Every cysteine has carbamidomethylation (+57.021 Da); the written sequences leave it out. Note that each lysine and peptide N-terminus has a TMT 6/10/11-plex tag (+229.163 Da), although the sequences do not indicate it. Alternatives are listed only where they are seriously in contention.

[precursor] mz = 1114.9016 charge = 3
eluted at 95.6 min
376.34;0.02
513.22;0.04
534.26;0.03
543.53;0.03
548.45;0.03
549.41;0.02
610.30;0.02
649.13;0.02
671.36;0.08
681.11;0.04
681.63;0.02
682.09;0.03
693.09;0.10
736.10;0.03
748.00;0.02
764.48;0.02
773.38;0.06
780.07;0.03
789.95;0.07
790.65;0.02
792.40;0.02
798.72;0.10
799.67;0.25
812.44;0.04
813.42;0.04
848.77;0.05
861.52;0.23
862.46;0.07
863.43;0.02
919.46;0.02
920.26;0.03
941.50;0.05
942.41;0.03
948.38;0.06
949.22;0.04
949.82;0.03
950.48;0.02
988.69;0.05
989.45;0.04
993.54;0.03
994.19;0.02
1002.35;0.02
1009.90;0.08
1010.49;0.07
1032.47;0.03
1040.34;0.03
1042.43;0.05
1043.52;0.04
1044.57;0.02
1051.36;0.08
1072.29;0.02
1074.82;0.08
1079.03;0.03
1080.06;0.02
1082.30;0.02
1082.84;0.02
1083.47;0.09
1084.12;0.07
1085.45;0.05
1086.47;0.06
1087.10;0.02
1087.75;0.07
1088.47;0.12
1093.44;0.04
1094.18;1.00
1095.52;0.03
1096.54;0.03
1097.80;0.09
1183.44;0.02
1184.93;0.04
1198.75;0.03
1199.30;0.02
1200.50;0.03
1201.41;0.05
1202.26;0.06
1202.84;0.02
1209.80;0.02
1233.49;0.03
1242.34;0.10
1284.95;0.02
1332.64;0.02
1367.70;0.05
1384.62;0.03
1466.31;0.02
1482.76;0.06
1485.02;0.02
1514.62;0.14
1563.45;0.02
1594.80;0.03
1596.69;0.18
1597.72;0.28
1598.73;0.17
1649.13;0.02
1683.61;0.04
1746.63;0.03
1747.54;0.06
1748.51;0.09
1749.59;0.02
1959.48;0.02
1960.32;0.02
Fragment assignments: 376.34 (y1+ +K); 764.48 (y5+); 861.52 (y6+ +P); 1384.62 (y11+); 693.09 (y11++); 1596.69 (y13+ +PD); 798.72 (y13++); 1009.90 (y28+++); 610.30 (b4+); 812.44 (b6+ +AM); 941.50 (b7+ +E); 1042.43 (b8+ +T); 1482.76 (y12-NH3+); 1095.52 (b9-H2O+); 862.46 (y6+ isotope); 942.41 (b7+ isotope); 1043.52 (b8+ isotope); 1096.54 (b9-H2O+ isotope)
Peptide matches: {"SPPVAMETASTGM[Oxidation]AAVPDALDHSPSSTLK": "99%"}
Modifications: oxidation on M13
Molecular formula: C137[13C]8H238N34[15N]2O49S2
Mass error: -1.8 ppm
Bond coverage: 10 of 28
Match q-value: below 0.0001
Protein match: Reticulon-1 (Rtn1, Q8K0T0)
Position in protein: 70-98
Organism: Mus musculus
Observed mass: 3341.683 Da

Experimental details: This one is from Mus musculus. The sample: strain: C57BL/6J background; material: hippocampus; time: postnatal day 20; extract: total proteome (phospho-enrichment flow-through), high-pH reversed-phase fraction; tmt mix: 5 control and 5 Ndr1/2 double knockout hippocampi; fraction: high-pH fraction 4. Digestion was done with trypsin. MS/MS on Orbitrap Eclipse, fragmentation by CID. Low-resolution MS/MS; allow 0.5 m/z on fragment masses.